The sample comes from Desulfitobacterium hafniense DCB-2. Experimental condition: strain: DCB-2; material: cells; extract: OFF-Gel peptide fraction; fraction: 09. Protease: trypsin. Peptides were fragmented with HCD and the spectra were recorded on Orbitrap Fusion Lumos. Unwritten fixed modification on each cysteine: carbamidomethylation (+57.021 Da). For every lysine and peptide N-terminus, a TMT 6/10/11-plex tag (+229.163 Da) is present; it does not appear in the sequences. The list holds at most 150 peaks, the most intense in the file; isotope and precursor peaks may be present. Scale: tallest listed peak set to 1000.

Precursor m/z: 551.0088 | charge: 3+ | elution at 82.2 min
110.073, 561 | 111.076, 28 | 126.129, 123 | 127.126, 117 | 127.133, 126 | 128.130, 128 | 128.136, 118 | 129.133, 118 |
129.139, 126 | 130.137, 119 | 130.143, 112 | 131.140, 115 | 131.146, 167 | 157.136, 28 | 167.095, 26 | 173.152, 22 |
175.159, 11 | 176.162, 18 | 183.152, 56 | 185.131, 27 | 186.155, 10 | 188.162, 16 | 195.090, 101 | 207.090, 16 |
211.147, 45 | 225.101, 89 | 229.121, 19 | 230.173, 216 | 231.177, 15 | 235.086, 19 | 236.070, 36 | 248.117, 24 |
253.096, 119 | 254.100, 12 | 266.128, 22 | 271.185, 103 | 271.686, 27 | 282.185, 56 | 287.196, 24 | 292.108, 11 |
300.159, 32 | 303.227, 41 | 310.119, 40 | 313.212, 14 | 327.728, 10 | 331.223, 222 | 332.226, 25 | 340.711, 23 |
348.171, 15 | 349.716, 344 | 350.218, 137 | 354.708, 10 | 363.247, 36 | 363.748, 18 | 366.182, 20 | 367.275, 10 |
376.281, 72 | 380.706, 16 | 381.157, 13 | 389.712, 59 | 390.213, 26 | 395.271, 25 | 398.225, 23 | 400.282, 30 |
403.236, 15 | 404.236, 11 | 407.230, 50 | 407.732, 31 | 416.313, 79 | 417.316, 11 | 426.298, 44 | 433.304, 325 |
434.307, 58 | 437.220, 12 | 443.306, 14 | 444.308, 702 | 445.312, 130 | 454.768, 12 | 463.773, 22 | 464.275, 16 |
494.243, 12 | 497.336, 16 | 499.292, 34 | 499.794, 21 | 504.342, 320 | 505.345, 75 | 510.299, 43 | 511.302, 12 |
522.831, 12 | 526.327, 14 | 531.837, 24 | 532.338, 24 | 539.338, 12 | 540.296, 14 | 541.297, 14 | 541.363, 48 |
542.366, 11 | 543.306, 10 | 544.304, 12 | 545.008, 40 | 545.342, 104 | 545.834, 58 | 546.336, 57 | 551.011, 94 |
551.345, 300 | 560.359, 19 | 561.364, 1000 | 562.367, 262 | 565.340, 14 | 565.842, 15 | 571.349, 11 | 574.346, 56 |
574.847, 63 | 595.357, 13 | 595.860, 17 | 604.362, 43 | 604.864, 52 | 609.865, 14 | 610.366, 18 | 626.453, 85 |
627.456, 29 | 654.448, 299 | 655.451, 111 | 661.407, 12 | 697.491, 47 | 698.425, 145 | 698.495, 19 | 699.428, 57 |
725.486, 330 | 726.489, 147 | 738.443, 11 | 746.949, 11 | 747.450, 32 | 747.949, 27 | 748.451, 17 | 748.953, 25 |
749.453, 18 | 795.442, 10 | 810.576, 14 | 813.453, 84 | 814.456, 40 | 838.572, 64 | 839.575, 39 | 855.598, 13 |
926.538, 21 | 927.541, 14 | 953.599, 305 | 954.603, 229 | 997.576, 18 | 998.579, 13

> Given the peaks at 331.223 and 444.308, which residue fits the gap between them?
Subtraction gives 113.085, which matches the residue mass of leucine or isoleucine (L/I) (113.084).

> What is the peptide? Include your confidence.
TLPIALDHGAGK (confidence 0.99)

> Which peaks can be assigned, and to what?
561.364: y(4)
444.308: b(2)
110.073: immonium H
349.716: y(5)²⁺
725.486: b(5)
433.304: y(2)
504.342: y(3)
953.599: b(7)
654.448: b(4)
562.367: y(4)+i
954.603: b(7)+i
331.223: b(1)
230.173: whole tag
131.146: reporter
726.489: b(5)+i
698.425: y(5)
350.218: y(5)²⁺+i
445.312: b(2)+i
128.130: reporter
127.133: reporter
129.139: reporter
126.129: reporter
130.137: reporter
253.096: DH internal
129.133: reporter
128.136: reporter
127.126: reporter
131.140: reporter
130.143: reporter
655.451: b(4)+i
195.090: HG internal
551.011: p³⁺
225.101: DH-CO internal
626.453: a(4)
813.453: y(6)
416.313: a(2)
505.345: y(3)+i
376.281: y(1)
838.572: b(6)
574.847: b(9)²⁺+i
434.307: y(2)+i
545.834: b(8)²⁺
699.428: y(5)+i
546.336: b(8)²⁺+i
574.346: b(9)²⁺
183.152: LP-CO internal
282.185: PIA internal
604.864: y(10)²⁺+i
407.230: y(6)²⁺
541.363: b(3)
697.491: a(5)
211.147: LP internal
426.298: b(2)-H2O
604.362: y(10)²⁺
510.299: PIALD internal
303.227: a(1)
545.008: p-H2O³⁺
310.119: DHG internal
814.456: y(6)+i
839.575: b(6)+i
499.292: y(8)²⁺
300.159: ALD internal
407.732: y(6)²⁺+i
627.456: a(4)+i
157.136: IA-CO internal
111.076: immonium H+i
185.131: IA internal
167.095: HG-CO internal
332.226: b(1)+i
395.271: LPIA internal
398.225: y(6)-H2O²⁺
463.773: y(7)²⁺
266.128: HGA internal
926.538: y(7)
499.794: y(8)²⁺+i
366.182: LDH internal
229.121: LD internal
698.495: a(5)+i
610.366: b(10)²⁺+i
997.576: y(8)
595.860: y(10)-H2O²⁺+i
464.275: y(7)²⁺+i
565.842: b(9)-H2O²⁺+i
231.177: whole tag+i
927.541: y(7)+i
565.340: b(9)-H2O²⁺
810.576: a(6)
609.865: b(10)²⁺
998.579: y(8)+i
595.357: y(10)-H2O²⁺
381.157: DHGA internal
254.100: DH internal+i
511.302: PIALD internal+i
454.768: y(7)-H2O²⁺
437.220: ALDH internal
417.316: a(2)+i
542.366: b(3)+i
795.442: y(6)-H2O

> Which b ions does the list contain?
b1, b2, b3, b4, b5, b6, b7, b8, b9 and b10.

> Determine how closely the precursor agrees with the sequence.
Error in ppm: +10.6 (calculated m/z 551.0030).